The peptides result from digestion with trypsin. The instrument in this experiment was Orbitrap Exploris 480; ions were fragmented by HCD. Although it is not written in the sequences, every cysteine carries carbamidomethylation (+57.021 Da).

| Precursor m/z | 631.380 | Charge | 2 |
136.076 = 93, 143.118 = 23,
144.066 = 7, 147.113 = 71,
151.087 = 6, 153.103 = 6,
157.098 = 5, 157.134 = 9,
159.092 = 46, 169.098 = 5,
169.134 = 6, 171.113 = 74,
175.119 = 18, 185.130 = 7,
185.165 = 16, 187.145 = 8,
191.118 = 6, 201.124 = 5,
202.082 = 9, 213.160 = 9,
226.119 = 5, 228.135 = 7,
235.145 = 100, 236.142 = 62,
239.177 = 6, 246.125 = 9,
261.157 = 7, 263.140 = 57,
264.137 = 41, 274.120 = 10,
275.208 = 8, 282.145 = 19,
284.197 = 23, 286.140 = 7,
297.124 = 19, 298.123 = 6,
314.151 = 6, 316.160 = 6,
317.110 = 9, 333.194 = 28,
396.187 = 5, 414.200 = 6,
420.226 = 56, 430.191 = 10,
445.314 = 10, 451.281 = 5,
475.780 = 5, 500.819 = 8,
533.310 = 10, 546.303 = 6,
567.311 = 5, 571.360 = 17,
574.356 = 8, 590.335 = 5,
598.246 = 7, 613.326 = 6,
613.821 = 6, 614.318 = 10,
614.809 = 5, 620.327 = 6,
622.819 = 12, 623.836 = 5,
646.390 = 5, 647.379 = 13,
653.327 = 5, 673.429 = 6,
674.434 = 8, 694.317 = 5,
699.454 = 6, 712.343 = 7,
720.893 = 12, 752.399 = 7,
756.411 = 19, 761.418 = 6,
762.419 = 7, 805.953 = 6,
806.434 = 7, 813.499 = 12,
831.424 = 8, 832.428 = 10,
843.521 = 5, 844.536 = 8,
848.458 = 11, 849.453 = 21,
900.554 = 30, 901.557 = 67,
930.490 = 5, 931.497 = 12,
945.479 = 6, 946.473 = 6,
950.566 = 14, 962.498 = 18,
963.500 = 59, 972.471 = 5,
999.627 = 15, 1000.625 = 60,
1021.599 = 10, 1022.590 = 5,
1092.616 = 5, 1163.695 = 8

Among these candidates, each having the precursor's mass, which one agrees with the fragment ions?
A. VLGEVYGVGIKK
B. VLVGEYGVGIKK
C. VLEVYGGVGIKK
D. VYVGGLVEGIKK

The answer is D. Series b and y, matched ions: 4 for A, 4 for B, 4 for C and 8 for D.

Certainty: confident, 99%
Matched peaks: 136.076 -> immonium Y, 147.113 -> y1, 228.135 -> internal-GGL, 235.145 -> a2, 263.140 -> b2, 275.208 -> y2, 286.140 -> internal-VEG, 445.314 -> y4, 574.356 -> y5, 673.429 -> y6, 900.554 -> y9, 999.627 -> y10